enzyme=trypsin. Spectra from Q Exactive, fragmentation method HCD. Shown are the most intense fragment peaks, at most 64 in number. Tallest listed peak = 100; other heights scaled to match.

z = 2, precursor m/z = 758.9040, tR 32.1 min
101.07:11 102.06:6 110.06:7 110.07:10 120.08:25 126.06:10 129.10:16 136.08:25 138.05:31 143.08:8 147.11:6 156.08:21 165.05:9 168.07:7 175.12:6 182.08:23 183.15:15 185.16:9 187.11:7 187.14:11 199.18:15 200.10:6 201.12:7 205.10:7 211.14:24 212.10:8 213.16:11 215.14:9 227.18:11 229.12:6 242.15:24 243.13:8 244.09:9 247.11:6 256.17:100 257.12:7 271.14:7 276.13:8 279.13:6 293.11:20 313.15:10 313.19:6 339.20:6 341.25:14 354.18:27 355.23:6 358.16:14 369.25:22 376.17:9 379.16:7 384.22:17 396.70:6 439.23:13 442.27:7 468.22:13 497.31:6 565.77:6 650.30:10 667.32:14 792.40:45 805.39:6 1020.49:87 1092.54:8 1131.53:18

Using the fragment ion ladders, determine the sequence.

In neutral form, the 2+ precursor at m/z 758.9040 has a mass of 1515.793 Da.

y ladder from the C-terminus, baseline water + proton = 19.018:
y1 156.08: +137.06 = H
y2 257.12: +101.04 = T
y3 354.18: +97.06 = P
y4 468.22: +114.04 = N
y? 792.40: +324.18 = residues not identified by this step
y? 1020.49: +228.09 = a gap that fits M + P, or N + N (order open)
Taking the last y ion from MH+ leaves 496.31 = residues not identified by this step

We read the b series from the N-terminus, starting from a proton (1.007):
b2 143.08: +142.07 = perhaps A + A
b3 256.17: +113.09 = L/I
b4 369.25: +113.08 = L/I
b5 497.31: +128.06 = Q

That gives [142.07 Da]LLQ[228.09 Da][324.18 Da]NPTH; these steps do not settle the rest. Any L could be I.

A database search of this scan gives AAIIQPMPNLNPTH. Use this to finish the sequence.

142.07 Da is AA, whose residues add up to 142.074.
228.09 Da is PM, whose residues add up to 228.093.
324.18 Da is PNL, whose residues add up to 324.180.
Whole peptide: calculated 1515.787 Da, measured 1515.793.

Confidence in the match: 0.99
Ion assignments: 156.08 y1, 257.12 y2, 354.18 y3, 468.22 y4, 792.40 y7, 396.70 y7^2, 1020.49 y9, 143.08 b2, 256.17 b3, 369.25 b4, 497.31 b5, 1131.53 y10-17, 565.77 y10-18^2, 341.25 a4, 339.20 int(IQP), 355.23 int(IIQ), 439.23 int(PNLN), 667.32 int(PMPNLN), 101.07 immonium Q, 110.07 immonium H